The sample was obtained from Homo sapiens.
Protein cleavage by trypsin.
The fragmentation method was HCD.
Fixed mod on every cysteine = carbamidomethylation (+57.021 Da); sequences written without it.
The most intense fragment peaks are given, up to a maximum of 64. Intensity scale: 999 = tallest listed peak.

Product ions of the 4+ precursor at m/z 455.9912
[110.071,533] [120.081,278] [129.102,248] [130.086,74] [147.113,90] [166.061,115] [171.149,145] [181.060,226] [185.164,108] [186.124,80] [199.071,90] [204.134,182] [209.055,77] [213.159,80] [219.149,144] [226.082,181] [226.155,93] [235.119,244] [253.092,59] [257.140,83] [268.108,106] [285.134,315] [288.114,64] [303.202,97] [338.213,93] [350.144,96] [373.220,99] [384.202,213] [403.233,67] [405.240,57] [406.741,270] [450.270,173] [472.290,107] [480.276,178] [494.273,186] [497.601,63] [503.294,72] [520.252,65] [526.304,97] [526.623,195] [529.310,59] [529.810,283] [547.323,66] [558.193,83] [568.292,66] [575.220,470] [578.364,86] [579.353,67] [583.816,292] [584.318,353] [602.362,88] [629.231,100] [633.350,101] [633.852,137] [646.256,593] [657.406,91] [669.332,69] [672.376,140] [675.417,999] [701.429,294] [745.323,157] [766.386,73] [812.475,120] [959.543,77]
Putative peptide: ENPHDAVVFHPKFVGK (99%)
Mods: none; Calculated monoisotopic mass: 1819.9370 Da; Explained intensity: 69%; Bond coverage: 12 of 15; Protein: Porphobilinogen deaminase (HMBS, P08397); Residues: 117-132; Species: Homo sapiens; Stretches of unproven order: E1-N2, D5-V7
Identified fragments: Imm-H = 110.071; Imm-F = 120.081; y1-H2O+ = 129.102; y1-NH3+ = 130.086; y1+ = 147.113; y2-H2O+ = 186.124; y2+ = 204.134; b2-H2O+ = 226.082; internal PK = 226.155; internal PH = 235.119; internal HD = 253.092; internal FH-CO = 257.140; internal FH = 285.134; b5-H2O++ = 288.114; y3+ = 303.202; y6++ = 338.213; internal PHD = 350.144; internal PKF = 373.220; internal VFH = 384.202; y7++ = 406.741; y4+ = 450.270; internal PKFV = 472.290; y8++ = 480.276; y13+++ = 494.273; internal PHDAV = 520.252; y14+++ = 526.623; internal PKFVG = 529.310; y9++ = 529.810; b5-H2O+ = 575.220; y5+ = 578.364; b6-H2O+ = 646.256; y12++ = 672.376; y6+ = 675.417; b7-H2O+ = 745.323; y7+ = 812.475; y8+ = 959.543